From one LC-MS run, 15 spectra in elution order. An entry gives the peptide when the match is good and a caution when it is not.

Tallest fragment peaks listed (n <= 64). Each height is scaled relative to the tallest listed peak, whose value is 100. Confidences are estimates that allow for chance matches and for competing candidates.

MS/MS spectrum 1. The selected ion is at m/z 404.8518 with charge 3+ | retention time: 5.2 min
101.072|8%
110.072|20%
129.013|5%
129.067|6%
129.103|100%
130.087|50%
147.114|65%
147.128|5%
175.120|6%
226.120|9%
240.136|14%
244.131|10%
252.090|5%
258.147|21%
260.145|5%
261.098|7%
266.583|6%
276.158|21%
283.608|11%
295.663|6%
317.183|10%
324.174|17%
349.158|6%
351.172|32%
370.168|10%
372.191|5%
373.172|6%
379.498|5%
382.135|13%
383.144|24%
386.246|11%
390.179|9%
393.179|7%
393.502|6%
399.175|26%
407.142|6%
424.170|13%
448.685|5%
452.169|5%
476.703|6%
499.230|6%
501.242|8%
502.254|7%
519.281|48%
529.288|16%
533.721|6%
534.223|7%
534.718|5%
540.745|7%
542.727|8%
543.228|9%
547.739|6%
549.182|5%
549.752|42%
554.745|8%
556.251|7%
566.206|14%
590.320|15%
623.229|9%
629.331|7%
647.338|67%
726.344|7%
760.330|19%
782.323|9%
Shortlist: no confident match

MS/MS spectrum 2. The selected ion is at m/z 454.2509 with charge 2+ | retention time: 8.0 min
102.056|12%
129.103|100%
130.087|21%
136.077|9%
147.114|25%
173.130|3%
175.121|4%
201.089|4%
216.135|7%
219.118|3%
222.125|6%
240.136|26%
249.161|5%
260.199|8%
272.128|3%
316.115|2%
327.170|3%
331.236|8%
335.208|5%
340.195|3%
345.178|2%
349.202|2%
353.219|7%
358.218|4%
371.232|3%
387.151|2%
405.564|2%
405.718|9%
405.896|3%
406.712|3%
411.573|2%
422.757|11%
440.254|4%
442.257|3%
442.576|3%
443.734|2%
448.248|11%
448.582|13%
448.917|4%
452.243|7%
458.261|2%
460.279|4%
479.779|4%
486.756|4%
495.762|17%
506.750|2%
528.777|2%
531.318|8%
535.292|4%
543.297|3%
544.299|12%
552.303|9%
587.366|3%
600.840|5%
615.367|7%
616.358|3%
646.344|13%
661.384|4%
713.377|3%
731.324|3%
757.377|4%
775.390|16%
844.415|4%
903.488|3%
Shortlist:
1. QFTAEALK (confidence 85%)
2. another sequence or form (confidence 15%)
Peaks accounted for:
- 147.114: y1+
- 260.199: y2+
- 331.236: y3+
- 460.279: y4+
- 531.318: y5+
- 129.103: y1-H2O+
- 130.087: y1-NH3+
- 102.056: imm(E)

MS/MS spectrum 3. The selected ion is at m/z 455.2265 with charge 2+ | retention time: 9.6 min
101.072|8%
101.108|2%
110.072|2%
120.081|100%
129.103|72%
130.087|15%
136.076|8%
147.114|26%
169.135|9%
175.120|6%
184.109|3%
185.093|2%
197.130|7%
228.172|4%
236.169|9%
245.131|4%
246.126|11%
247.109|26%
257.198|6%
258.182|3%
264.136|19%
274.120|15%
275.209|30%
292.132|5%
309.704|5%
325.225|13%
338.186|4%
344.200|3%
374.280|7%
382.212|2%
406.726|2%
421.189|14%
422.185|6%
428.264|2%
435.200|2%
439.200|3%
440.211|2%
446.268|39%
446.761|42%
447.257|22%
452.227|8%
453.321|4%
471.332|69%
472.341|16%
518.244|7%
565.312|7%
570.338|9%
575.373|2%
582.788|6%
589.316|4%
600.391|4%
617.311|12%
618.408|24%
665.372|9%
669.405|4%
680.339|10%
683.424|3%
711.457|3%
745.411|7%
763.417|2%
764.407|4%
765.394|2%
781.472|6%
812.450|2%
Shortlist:
1. QTDLNYR (confidence 85%)
2. another sequence or form (confidence 15%)
Peaks accounted for:
- 175.120: y1+
- 338.186: y2+
- 452.227: y3+
- 565.312: y4+
- 680.339: y5+
- 435.200: y3-NH3+
- 440.211: b4-H2O+
- 101.072: a1+
- 136.076: imm(Y)
Probable second peptide in the scan: QYFPVKK/2 at m/z 455.27, with y1+ 147.114, y2+ 275.209, b2+ 292.132, y3+ 374.280, b3+ 439.200, y4+ 471.332, b6+ 763.417

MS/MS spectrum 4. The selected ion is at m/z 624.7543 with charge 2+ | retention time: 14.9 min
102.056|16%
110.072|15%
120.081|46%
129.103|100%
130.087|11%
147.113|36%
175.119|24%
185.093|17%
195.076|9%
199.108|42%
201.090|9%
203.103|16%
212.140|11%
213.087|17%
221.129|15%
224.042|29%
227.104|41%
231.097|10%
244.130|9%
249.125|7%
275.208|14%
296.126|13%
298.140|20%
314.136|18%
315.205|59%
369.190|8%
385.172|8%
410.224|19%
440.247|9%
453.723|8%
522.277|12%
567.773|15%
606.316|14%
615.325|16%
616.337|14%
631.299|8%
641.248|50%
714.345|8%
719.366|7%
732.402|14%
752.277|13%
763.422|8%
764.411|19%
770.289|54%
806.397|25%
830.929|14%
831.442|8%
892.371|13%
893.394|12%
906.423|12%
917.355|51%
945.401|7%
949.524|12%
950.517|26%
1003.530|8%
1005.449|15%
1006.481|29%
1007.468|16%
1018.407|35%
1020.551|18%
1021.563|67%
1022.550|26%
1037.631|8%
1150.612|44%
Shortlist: not identified

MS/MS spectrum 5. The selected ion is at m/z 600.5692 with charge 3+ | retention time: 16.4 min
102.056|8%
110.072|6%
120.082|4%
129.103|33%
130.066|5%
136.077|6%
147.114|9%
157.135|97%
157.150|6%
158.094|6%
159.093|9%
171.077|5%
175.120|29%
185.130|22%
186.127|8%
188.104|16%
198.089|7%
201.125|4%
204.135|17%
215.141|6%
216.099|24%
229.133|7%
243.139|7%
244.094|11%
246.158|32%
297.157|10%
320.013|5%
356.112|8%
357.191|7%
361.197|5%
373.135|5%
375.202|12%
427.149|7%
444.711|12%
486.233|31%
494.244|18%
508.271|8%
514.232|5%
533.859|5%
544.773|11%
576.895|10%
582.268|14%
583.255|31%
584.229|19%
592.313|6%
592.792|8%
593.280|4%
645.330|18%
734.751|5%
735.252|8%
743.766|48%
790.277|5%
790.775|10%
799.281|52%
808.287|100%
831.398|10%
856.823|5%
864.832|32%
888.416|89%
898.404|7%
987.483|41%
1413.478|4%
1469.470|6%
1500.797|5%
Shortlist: no peptide assigned

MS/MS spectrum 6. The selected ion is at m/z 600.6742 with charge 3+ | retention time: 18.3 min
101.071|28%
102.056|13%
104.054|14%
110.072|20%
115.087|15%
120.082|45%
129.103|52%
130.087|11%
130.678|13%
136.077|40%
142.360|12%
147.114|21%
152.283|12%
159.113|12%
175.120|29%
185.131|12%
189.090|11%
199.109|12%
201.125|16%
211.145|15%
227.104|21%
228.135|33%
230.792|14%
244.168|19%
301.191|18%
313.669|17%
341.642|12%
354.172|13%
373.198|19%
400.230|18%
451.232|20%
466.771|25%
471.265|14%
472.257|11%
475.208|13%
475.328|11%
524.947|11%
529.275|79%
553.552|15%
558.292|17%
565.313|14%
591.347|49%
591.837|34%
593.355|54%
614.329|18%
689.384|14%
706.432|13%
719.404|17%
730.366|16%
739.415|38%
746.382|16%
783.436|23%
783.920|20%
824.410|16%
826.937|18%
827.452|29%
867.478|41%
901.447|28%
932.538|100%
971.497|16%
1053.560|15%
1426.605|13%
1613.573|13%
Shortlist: no reliable match

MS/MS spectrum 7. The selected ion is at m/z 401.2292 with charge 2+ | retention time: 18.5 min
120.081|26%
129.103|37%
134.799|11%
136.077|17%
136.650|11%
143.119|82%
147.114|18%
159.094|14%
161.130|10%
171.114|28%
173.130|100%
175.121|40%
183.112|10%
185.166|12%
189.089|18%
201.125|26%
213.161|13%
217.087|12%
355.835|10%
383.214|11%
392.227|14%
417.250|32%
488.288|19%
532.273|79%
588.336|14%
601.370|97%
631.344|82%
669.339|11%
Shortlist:
1. GLVDLER (confidence 70%)
2. another sequence or form (confidence 30%)
Peaks accounted for:
- 175.121: y1+
- 417.250: y3+
- 532.273: y4+
- 631.344: y5+
- 171.114: b2+
- 143.119: a2+
- 392.227: precursor-H2O++
- 185.166: int LV-CO
- 213.161: int LV

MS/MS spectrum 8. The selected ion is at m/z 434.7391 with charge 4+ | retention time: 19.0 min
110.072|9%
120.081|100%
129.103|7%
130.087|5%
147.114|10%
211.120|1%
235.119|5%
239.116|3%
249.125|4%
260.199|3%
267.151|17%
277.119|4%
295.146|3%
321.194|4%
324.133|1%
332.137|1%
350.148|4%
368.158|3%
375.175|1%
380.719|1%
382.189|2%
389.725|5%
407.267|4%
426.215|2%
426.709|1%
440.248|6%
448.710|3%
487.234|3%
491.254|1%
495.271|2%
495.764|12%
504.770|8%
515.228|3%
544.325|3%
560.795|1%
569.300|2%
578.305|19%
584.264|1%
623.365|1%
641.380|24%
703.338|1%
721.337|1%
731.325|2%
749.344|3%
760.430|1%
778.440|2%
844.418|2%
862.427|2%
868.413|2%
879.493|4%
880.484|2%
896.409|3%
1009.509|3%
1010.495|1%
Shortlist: no peptide assigned
Seems to contain ions of: FFETHPHFLK/3 at m/z 434.89, with y1+ 147.114, y2+ 260.199, b2+ 295.146, y3+ 407.267, y4+ 544.325, y5+ 641.380, y6+ 778.440, b7+ 896.409

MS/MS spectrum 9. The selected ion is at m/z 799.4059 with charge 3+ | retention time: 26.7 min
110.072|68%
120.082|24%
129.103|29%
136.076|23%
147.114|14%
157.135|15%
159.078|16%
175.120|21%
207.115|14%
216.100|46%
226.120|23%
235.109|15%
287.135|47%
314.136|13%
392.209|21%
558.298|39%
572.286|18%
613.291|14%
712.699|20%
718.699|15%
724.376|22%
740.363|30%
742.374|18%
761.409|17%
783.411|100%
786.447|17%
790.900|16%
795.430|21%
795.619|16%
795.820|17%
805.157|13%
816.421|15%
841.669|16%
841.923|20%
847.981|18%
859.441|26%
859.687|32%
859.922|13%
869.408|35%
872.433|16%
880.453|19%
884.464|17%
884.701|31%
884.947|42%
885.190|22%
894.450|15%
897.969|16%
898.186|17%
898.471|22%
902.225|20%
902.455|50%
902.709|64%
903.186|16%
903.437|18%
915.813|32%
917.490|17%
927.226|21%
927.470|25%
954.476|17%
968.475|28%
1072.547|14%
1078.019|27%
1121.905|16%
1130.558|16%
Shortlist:
1. VGILSTGDEIVSPESEPQPAQSR (confidence 60%)
2. another sequence or form (confidence 40%)
Peaks accounted for:
- 175.120: y1+
- 558.298: y5+
- 783.411: y7+
- 392.209: y7++
- 613.291: y11++
- 872.433: b9+
- 894.450: y8-H2O+
- 129.103: a2+

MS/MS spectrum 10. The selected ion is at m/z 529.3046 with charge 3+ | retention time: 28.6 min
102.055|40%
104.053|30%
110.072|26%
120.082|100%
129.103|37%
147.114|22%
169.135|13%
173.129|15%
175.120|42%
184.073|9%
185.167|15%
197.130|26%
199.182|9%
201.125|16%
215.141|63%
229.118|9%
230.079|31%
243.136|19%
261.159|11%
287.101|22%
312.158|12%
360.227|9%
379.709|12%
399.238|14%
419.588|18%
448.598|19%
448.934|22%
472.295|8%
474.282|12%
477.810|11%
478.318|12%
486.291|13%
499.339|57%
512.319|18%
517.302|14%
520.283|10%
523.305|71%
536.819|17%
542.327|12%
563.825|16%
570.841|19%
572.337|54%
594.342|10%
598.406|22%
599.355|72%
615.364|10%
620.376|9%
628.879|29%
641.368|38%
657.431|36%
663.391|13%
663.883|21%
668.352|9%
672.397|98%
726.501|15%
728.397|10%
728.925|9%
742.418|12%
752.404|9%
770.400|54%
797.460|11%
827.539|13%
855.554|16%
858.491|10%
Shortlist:
1. ELSLAELERLTRR (confidence 90%)
Peaks accounted for:
- 175.120: y1+
- 472.295: y7++
- 536.819: y8++
- 572.337: y9++
- 628.879: y10++
- 419.588: y10+++
- 672.397: y11++
- 448.598: y11+++
- 486.291: y12+++
- 243.136: b2+
- 563.825: y9-NH3++
- 663.391: y11-H2O++
- 663.883: y11-NH3++
- 312.158: b3-H2O+
- 102.055: a1+
- 215.141: a2+
- 523.305: precursor-H2O+++
- 399.238: int LER
- 448.934: y11+++ M+1
Probable second peptide in the scan: LRLEEEFGGEVEKVPVKR/4 at m/z 529.30, with y4+ 499.339, b4+ 512.319, y5+ 598.406, b5+ 641.368, y6+ 726.501

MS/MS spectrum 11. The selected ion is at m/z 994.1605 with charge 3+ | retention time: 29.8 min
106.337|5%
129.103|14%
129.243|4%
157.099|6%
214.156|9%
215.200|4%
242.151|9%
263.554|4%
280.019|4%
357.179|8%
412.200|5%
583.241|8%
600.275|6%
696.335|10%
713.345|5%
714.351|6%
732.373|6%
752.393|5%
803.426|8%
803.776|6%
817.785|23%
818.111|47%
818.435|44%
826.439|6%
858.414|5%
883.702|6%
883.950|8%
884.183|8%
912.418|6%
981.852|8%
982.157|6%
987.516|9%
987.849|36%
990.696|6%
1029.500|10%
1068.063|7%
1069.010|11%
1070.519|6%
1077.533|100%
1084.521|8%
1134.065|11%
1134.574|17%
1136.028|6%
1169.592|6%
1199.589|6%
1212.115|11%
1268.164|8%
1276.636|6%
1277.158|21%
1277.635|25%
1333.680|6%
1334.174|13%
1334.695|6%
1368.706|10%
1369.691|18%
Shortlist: not identified

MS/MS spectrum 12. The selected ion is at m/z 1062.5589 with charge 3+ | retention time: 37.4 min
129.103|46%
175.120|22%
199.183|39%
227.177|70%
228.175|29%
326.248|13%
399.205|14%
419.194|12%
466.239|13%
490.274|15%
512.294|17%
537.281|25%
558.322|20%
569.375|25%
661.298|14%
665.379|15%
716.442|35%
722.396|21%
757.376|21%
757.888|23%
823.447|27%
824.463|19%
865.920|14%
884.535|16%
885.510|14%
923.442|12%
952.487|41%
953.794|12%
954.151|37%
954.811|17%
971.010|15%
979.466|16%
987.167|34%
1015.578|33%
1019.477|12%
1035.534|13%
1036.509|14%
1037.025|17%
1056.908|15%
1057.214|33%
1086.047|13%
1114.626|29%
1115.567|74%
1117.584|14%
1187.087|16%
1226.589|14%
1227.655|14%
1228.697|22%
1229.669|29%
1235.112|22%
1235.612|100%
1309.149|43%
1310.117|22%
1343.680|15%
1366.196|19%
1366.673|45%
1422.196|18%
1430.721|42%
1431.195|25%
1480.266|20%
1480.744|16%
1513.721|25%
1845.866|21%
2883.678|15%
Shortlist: no confident match
Seems to contain ions of: LIVKDFPAMVIIDSEGNNLYETGKAQYR/3 at m/z 1062.22, with y1+ 175.120, b2+ 227.177, y3+ 466.239, y4+ 537.281, y6+ 722.396, y7+ 823.447, y8+ 952.487, b10+ 1114.626

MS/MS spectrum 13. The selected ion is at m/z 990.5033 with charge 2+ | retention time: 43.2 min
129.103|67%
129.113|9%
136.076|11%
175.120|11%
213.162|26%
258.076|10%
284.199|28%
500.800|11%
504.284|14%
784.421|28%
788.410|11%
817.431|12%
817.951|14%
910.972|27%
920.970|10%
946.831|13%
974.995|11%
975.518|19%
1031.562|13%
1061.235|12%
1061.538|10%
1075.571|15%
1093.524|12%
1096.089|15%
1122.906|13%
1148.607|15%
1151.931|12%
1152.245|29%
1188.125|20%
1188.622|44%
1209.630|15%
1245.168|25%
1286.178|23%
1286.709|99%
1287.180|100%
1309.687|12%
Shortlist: no reliable match

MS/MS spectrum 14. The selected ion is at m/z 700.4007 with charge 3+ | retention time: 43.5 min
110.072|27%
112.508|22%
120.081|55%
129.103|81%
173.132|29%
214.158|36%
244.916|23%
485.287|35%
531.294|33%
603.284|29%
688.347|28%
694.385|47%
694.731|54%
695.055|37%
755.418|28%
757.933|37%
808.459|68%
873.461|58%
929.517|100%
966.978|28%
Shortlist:
1. QILETVFSRIEANLPVNR (confidence 85%)
2. another sequence or form (confidence 15%)
Peaks accounted for:
- 485.287: y4+
- 757.933: y13++
- 808.459: y14++
- 929.517: y16++
- 694.385: b12++
- 214.158: a2+
- 694.731: precursor-NH3+++
- 120.081: imm(F)

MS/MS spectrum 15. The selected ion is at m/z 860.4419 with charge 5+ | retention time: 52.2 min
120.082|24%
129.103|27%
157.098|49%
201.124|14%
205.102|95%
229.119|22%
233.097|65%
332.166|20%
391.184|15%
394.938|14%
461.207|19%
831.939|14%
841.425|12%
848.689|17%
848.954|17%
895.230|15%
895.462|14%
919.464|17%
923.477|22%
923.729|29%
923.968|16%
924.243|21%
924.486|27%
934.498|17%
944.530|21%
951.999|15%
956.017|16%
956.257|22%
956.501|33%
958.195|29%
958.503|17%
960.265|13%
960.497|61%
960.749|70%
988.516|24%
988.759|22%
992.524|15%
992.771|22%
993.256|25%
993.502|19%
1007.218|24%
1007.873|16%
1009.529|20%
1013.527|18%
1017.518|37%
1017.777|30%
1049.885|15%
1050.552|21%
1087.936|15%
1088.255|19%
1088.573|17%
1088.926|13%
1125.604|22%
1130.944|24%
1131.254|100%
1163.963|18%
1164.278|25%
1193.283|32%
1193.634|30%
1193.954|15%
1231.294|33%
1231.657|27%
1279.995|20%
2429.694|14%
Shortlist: unassigned

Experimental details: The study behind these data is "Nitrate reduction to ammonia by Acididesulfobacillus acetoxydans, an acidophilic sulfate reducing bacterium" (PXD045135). Source organism: Acididesulfobacillus acetoxydans. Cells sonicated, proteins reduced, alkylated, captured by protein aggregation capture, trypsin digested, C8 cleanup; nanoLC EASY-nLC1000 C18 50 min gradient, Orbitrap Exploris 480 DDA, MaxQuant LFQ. The sample: strain: DSM 29876; material: cells; medium: anoxic basal medium with glycerol and yeast extract; time: mid-exponential phase; treatment: nitrate as electron acceptor (20 mM nitrate). Protease for the digest: trypsin. Recorded with HCD fragmentation (instrument: Orbitrap Exploris 480).